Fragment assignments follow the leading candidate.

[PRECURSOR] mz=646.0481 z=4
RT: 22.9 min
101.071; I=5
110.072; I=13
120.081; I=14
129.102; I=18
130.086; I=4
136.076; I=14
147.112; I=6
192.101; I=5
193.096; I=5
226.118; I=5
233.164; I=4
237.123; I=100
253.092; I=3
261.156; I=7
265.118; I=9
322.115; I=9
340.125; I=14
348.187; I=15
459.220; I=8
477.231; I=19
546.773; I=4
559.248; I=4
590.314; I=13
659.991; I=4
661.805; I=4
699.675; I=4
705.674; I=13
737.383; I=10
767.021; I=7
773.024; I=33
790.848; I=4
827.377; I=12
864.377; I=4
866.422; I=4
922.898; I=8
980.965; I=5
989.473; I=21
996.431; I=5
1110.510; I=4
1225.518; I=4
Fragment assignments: 147.11 is y1 +K; 261.16 is y2 +N; 348.19 is y3 +S; 477.23 is y4 +E; 590.31 is y5 +I; 737.38 is y6 +F; 866.42 is y7 +E; 1225.52 is y10 +DDE; 989.47 is y16 2+; 659.99 is y16 3+; 705.67 is y17 3+ +H; 773.02 is y19 3+ +SD; 827.38 is y20 3+ +Y; 265.12 is b2 +TY; 922.90 is b15 2+; 996.43 is b16 2+ +F; 129.10 is y1-H2O; 130.09 is y1-NH3; 459.22 is y4-H2O; 980.97 is y16-NH3 2+; 237.12 is a2; 253.09 is DH internal; 322.12 is SDH-H2O internal; 340.13 is SDH internal; 110.07 is imm. H; 120.08 is imm. F; 136.08 is imm. Y
Candidate: TYSDHPEK(+57.02)VNKDDEEFIESNK
How sure: unlikely, 35%
Not ruled out: TYSDHPEKVNK(+57.02)DDEEFIESNK (unlikely, 35%)
The site of the modification is ambiguous.

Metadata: The sample was prepared from Homo sapiens. Sample conditions: material: synovial fluid; clinical group: knee osteoarthritis. Proteolysis was carried out with trypsin. Precursors were fragmented using HCD; instrument: Q Exactive HF-X.